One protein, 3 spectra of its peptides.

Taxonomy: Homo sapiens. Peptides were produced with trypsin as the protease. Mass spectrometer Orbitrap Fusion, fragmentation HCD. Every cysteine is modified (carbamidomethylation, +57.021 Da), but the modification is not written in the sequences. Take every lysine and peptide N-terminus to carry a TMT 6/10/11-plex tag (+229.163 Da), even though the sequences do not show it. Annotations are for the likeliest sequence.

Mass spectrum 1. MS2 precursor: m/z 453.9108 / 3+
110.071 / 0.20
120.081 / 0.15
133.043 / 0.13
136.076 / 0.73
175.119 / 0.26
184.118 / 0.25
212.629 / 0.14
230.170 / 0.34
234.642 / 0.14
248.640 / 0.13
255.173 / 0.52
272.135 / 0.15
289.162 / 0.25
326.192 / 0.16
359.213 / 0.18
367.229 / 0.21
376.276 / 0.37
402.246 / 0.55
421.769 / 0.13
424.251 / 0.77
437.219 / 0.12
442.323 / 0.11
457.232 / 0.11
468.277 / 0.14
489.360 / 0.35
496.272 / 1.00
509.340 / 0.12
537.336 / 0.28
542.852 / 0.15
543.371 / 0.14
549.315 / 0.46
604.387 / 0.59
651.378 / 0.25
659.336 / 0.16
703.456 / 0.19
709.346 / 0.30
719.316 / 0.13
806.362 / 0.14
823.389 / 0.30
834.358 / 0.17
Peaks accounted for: 175.119 y1 +R | 289.162 y2 +N | 402.246 y3 +I | 549.315 y4 +F | 709.346 y5 +C | 823.389 y6 +N | 367.229 b1 +H | 184.118 b1++ | 424.251 b2 +G | 212.629 b2++ | 537.336 b3 +I | 651.378 b4 +N | 326.192 b4++ | 272.135 y2-NH3 | 806.362 y6-NH3 | 509.340 a3 | 110.071 Imm-H | 120.081 Imm-F | 133.043 Imm-C(cam) | 230.170 intact tag
Top candidate: HGINCFINR [0.99]

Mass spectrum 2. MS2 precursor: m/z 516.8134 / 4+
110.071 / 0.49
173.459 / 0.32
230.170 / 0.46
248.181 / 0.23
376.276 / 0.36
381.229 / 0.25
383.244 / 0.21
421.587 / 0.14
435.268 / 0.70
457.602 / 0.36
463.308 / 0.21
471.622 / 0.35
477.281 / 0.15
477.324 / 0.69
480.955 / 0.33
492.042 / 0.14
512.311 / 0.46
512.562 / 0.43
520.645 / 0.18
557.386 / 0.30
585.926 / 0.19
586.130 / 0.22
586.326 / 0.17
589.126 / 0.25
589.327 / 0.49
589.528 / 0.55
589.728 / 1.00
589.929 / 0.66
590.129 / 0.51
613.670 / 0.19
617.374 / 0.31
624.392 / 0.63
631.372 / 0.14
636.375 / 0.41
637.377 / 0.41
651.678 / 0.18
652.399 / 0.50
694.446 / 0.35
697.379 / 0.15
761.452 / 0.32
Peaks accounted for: 376.276 y1 +K | 477.324 y2 +T | 624.392 y3 +F | 761.452 y4 +H | 381.229 y4++ | 617.374 y6++ +KD | 457.602 y7+++ +H | 557.386 b3 +LLT | 694.446 b4 +H | 652.399 b7++ +HKD | 435.268 b7+++ | 480.955 b8+++ +H | 512.311 precursor-H2O++++ | 512.562 precursor-NH3++++ | 110.071 Imm-H | 230.170 intact tag
Top candidate: LLTHHKDHFTK [0.99]

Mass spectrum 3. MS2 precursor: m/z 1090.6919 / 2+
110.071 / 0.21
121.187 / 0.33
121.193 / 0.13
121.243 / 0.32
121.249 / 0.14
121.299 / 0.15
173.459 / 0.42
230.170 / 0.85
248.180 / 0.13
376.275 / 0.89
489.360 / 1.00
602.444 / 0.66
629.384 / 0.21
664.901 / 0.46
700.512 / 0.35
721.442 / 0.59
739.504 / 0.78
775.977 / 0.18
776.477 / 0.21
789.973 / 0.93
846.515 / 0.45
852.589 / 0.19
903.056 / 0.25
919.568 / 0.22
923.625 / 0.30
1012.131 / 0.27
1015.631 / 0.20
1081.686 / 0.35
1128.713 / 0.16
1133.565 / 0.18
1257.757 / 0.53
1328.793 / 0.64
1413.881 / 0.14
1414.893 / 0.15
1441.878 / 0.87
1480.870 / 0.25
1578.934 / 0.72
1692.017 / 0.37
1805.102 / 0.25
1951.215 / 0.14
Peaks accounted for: 376.275 y1 +K | 489.360 y2 +I | 602.444 y3 +I | 739.504 y4 +H | 852.589 y5 +I | 923.625 y6 +A | 1480.870 y12 | 919.568 y13++ +K | 700.512 b2 +LK | 1015.631 b6 | 1128.713 b7 +L | 1257.757 b8 +E | 629.384 b8++ | 1328.793 b9 +A | 664.901 b9++ | 1441.878 b10 +I | 721.442 b10++ | 1578.934 b11 +H | 789.973 b11++ | 1692.017 b12 +I | 846.515 b12++ | 1805.102 b13 +I | 903.056 b13++ | 1413.881 a10 | 1081.686 precursor-H2O++ | 110.071 Imm-H | 230.170 intact tag | 1414.893 a10 iso1
Top candidate: LKGSGNLEAIHIIK [0.99]

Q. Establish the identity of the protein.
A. T-complex protein 1 subunit beta (CCT2, P78371).

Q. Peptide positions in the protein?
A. LLTHHKDHFTK (171-181), LKGSGNLEAIHIIK (190-203), HGINCFINR (285-293).

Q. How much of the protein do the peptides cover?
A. Coverage by residue: 34 of 535 (6%).